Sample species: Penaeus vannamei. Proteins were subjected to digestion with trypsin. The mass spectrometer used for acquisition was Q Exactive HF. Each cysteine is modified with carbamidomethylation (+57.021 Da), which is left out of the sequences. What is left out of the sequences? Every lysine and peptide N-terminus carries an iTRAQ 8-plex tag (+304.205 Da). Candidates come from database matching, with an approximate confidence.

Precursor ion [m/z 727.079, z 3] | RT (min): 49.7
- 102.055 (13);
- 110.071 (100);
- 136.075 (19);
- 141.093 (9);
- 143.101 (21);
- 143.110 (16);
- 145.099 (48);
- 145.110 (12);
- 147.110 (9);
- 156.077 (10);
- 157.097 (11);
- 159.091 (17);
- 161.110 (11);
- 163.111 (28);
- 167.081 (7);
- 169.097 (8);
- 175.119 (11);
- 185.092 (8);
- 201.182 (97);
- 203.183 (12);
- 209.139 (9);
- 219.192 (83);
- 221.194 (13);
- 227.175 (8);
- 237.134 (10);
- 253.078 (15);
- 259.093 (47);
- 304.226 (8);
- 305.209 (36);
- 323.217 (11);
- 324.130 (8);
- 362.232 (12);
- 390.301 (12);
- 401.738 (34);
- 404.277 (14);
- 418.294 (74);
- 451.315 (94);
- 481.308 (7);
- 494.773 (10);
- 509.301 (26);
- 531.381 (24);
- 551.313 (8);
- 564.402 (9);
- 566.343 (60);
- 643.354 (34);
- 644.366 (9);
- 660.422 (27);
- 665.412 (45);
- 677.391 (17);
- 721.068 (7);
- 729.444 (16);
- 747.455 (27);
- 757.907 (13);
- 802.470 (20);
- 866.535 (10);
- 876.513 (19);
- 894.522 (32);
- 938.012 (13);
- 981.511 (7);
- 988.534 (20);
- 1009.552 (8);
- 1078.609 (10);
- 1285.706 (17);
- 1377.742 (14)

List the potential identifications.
{"LLESFPSLGEHVDK": "confident"}

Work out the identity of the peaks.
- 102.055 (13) Imm-E;
- 110.071 (100) Imm-H;
- 136.075 (19) unassigned;
- 141.093 (9) unassigned;
- 143.101 (21) unassigned;
- 143.110 (16) unassigned;
- 145.099 (48) unassigned;
- 145.110 (12) unassigned;
- 147.110 (9) unassigned;
- 156.077 (10) unassigned;
- 157.097 (11) int. PS-CO;
- 159.091 (17) unassigned;
- 161.110 (11) unassigned;
- 163.111 (28) unassigned;
- 167.081 (7) int. PS-H2O;
- 169.097 (8) unassigned;
- 175.119 (11) unassigned;
- 185.092 (8) int. PS;
- 201.182 (97) unassigned;
- 203.183 (12) unassigned;
- 209.139 (9) int. HV-CO;
- 219.192 (83) unassigned;
- 221.194 (13) unassigned;
- 227.175 (8) unassigned;
- 237.134 (10) int. HV;
- 253.078 (15) unassigned;
- 259.093 (47) unassigned;
- 304.226 (8) unassigned;
- 305.209 (36) whole tag;
- 323.217 (11) unassigned;
- 324.130 (8) int. GEH;
- 362.232 (12) unassigned;
- 390.301 (12) a1;
- 401.738 (34) y4 2+;
- 404.277 (14) unassigned;
- 418.294 (74) b1;
- 451.315 (94) y1;
- 481.308 (7) unassigned;
- 494.773 (10) y6 2+;
- 509.301 (26) unassigned;
- 531.381 (24) b2;
- 551.313 (8) y7 2+;
- 564.402 (9) unassigned;
- 566.343 (60) y2;
- 643.354 (34) y9 2+;
- 644.366 (9) unassigned;
- 660.422 (27) b3;
- 665.412 (45) y3;
- 677.391 (17) unassigned;
- 721.068 (7) prec-H2O 3+;
- 729.444 (16) b4-H2O;
- 747.455 (27) b4;
- 757.907 (13) b11 2+;
- 802.470 (20) y4;
- 866.535 (10) unassigned;
- 876.513 (19) b5-H2O;
- 894.522 (32) b5;
- 938.012 (13) unassigned;
- 981.511 (7) unassigned;
- 988.534 (20) y6;
- 1009.552 (8) unassigned;
- 1078.609 (10) b7;
- 1285.706 (17) y9;
- 1377.742 (14) b10

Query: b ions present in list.
b1, b2, b3, b4, b5, b7, b10 and b11.

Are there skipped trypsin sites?
Zero.

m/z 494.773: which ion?
Identity of m/z 494.773: y6 2+ - the last 6 residues (GEHVDK), charge 2+.